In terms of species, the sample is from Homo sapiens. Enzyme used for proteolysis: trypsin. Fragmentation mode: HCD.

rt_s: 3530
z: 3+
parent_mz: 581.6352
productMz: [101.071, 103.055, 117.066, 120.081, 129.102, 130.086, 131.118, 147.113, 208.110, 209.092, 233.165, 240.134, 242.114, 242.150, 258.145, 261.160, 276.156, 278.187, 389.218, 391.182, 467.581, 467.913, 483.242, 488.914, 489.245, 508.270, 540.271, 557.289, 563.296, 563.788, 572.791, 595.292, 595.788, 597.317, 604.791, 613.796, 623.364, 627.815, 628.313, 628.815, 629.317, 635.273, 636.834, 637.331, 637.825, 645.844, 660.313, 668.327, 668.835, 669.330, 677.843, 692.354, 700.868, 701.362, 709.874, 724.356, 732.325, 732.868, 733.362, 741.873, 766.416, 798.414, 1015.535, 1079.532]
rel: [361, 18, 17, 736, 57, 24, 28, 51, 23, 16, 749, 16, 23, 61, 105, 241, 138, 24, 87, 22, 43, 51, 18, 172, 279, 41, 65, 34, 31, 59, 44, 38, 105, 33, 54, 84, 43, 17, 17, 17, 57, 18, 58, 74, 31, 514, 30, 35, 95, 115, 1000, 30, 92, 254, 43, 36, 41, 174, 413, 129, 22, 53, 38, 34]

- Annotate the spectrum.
  147.11	y1
276.16	y2
391.18	y3
635.27	y5
732.33	y6
557.29	y9++
629.32	y11++
677.84	y12++
741.87	y13++
798.41	y14++
261.16	b2
389.22	b3
129.10	y1-H2O
130.09	y1-NH3
258.15	y2-H2O
668.33	y6-CH4SO
597.32	y11-CH4SO++
645.84	y12-CH4SO++
668.84	y12-H2O++
669.33	y12-NH3++
709.87	y13-CH4SO++
732.87	y13-H2O++
733.36	y13-NH3++
766.42	y14-CH4SO++
233.17	a2
242.11	int(PGS)
242.15	int(LQ)
623.36	int(PGSPRK)
101.07	imm. Q
120.08	imm. F

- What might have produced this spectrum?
  FLQPGSPRKPPM[+15.9949]DEK (near certain, 99%)